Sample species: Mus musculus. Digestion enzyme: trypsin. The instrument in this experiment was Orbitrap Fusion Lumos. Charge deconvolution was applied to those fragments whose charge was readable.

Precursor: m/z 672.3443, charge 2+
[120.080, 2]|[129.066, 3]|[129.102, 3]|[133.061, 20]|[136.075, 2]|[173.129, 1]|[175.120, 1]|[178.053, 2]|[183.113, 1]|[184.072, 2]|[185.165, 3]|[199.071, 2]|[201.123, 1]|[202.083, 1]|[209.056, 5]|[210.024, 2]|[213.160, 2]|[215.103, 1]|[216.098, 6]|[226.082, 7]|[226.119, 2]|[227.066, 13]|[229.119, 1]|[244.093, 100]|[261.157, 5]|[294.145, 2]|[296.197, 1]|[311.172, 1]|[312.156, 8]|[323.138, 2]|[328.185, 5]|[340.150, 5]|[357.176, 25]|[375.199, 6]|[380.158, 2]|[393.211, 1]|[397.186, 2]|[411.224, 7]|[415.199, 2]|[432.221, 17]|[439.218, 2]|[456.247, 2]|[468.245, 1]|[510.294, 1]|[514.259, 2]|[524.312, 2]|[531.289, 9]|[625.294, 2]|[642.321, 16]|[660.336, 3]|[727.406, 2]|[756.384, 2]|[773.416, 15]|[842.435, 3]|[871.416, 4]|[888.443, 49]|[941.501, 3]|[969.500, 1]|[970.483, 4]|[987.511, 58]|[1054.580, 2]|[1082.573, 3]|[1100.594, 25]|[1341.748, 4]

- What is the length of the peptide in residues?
  Length: 12 residues.

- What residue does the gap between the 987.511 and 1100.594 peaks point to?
  The peaks are 113.083 apart, matching leucine or isoleucine (L/I) with residue mass 113.084.

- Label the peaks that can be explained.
  261.157	y2 +NK
375.199	y3 +N
432.221	y4 +G
531.289	y5 +V
660.336	y6 +T[+27.9949]
773.416	y7 +L
888.443	y8 +D
987.511	y9 +V
1100.594	y10 +I
244.093	b2 +DQ
357.176	b3 +I
456.247	b4 +V
969.500	b9
129.102	y1-H2O
415.199	y4-NH3
514.259	y5-NH3
642.321	y6-H2O
756.384	y7-NH3
871.416	y8-NH3
970.483	y9-NH3
226.082	b2-H2O
227.066	b2-NH3
340.150	b3-NH3
439.218	b4-NH3
216.098	a2
941.501	a9
185.165	int. IV-CO
201.123	int. DL-CO
213.160	int. IV
215.103	int. VD
229.119	int. DL
328.185	int. IVD

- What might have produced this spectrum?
  DQIVDLT[+27.9949]VGNNK
Posterior probability: 90%
Competing matches: none

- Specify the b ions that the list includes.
  b2, b3, b4 and b9.